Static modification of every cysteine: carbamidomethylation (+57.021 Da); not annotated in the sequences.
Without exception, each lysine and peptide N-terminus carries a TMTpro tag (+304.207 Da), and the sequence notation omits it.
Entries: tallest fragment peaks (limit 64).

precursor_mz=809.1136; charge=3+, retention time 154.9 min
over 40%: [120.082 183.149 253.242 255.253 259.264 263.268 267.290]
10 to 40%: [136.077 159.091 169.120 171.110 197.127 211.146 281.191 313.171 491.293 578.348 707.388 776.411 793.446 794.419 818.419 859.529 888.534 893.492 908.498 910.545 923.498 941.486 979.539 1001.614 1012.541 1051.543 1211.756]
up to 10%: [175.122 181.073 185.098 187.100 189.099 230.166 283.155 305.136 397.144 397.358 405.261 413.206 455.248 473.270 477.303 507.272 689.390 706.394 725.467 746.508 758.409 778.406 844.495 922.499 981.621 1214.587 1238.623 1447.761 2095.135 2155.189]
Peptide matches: {"TATESFASDPILYRPVAVAL": "99%"}
Mods: only the fixed ones | Calculated monoisotopic mass: 2424.3225 Da | Error: -1.5 ppm | Explained intensity: 32% | Backbone bonds with an ion: 10 of 19 | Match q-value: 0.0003 | Residues the ladder does not order: T1-A2, S8-D9, P10-I11, R14-L20
What each peak is: 120.082 = immonium F, 136.077 = immonium Y, 413.206 = int SDPI, 477.303 = b2, 578.348 = b3, 689.390 = b4-H2O, 707.388 = b4, 725.467 = y7, 776.411 = b5-H2O, 794.419 = b5, 888.534 = y8, 941.486 = b6, 1001.614 = y9, 1012.541 = b7, 1211.756 = y11, 1214.587 = b9

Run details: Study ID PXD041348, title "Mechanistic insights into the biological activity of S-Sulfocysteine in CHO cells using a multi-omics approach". The sample was obtained from Cricetulus griseus. Sample details: run type: fraction series; strain: CHO-K1 GS; material: cells; extract: tryptic peptides, high pH reversed-phase fraction; fraction: fraction 3. The sample was digested using trypsin. Instrument for these spectra: timsTOF Pro.